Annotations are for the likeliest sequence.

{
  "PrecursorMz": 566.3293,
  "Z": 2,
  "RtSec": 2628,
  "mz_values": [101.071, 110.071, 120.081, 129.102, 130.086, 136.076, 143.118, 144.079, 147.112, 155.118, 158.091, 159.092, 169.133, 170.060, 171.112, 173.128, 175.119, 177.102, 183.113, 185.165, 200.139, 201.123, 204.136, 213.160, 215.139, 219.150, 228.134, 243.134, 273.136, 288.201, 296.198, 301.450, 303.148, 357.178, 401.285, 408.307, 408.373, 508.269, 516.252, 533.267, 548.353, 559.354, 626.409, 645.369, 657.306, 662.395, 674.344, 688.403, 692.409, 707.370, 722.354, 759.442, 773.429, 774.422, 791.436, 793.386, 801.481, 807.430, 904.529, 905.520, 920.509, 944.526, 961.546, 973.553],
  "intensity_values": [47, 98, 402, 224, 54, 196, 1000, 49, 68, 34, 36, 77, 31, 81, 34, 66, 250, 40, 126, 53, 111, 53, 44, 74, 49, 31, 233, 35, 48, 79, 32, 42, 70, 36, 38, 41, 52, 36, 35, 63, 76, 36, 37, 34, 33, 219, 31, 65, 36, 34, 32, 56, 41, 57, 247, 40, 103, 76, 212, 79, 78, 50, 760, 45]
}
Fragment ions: 175.119 [y1 +R], 288.201 [y2 +L], 401.285 [y3 +L], 548.353 [y4 +F], 662.395 [y5 +N], 791.436 [y6 +E], 904.529 [y7 +L], 961.546 [y8 +G], 171.112 [b1 +[Carbamidomethyl]-I], 228.134 [b2 +G], 158.091 [y1-NH3], 645.369 [y5-NH3], 773.429 [y6-H2O], 774.422 [y6-NH3], 944.526 [y8-NH3], 143.118 [a1], 200.139 [a2], 215.139 [internal LE-CO], 243.134 [internal LE], 357.178 [internal LEN], 120.081 [imm. F]
Interpretation: [Carbamidomethyl]-IGLENFLLR
Probability correct: 0.85
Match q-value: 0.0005 | Protein: Sorting nexin-4 (SNX4, F6Y397)

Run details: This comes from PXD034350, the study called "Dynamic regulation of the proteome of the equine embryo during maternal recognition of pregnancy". The sample under study is from Equus caballus. The sample: material: embryo (conceptus). Protease: trypsin. Instrument: Q Exactive HF, HCD.